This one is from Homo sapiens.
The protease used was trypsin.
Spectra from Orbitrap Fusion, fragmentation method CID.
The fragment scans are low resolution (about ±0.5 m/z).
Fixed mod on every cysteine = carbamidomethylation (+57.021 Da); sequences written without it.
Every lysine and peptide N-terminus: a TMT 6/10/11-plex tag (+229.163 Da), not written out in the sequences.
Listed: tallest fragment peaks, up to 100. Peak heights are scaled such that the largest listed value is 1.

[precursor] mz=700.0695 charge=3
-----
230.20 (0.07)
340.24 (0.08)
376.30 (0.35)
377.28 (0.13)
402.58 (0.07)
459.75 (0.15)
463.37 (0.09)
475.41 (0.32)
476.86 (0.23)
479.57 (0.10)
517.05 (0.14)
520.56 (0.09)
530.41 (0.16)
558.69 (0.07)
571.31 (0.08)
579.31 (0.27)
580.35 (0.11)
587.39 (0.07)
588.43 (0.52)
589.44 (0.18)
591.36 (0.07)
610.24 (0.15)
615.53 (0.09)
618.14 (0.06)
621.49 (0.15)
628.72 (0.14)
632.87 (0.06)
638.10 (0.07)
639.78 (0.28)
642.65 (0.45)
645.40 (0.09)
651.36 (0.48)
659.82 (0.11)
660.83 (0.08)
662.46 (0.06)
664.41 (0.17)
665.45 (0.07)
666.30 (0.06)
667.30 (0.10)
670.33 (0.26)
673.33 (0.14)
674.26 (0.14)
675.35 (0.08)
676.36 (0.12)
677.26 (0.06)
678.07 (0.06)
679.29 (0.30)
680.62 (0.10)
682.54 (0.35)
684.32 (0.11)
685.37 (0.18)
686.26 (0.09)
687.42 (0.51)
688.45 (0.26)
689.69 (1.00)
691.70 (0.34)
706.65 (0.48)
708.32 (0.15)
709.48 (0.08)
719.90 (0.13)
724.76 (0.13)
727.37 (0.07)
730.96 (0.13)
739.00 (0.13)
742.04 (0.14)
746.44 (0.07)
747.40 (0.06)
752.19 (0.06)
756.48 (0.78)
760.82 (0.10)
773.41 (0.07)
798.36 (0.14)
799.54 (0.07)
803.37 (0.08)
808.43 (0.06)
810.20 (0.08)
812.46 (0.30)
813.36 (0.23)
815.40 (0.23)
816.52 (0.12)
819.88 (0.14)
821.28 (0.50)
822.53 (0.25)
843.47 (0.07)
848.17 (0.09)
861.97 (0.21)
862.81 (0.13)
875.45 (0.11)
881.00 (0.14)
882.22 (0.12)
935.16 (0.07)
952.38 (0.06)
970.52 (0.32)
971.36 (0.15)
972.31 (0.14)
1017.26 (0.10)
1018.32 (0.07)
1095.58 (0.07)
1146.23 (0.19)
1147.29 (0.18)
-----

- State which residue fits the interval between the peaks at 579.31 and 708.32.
  The match is glutamate (E): gap 129.01, residue mass 129.04.

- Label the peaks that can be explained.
  376.30 [y1 +K]; 475.41 [y2 +V]; 588.43 [y3 +L]; 687.42 [y4 +V]; 815.40 [y5 +Q]; 579.31 [b3 +FSD]; 708.32 [b4 +E]; 821.28 [b5 +I]; 642.65 [b9++]; 706.65 [b10++ +Q]; 812.46 [b12++ +VL]; 861.97 [b13++ or y13++]; 580.35 [b3 isotope]; 589.44 [y3 isotope]; 688.45 [y4 isotope]; 709.48 [b4 isotope]; 816.52 [y5 isotope]

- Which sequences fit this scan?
  FSDEIPVEHQVLVK, probability 0.99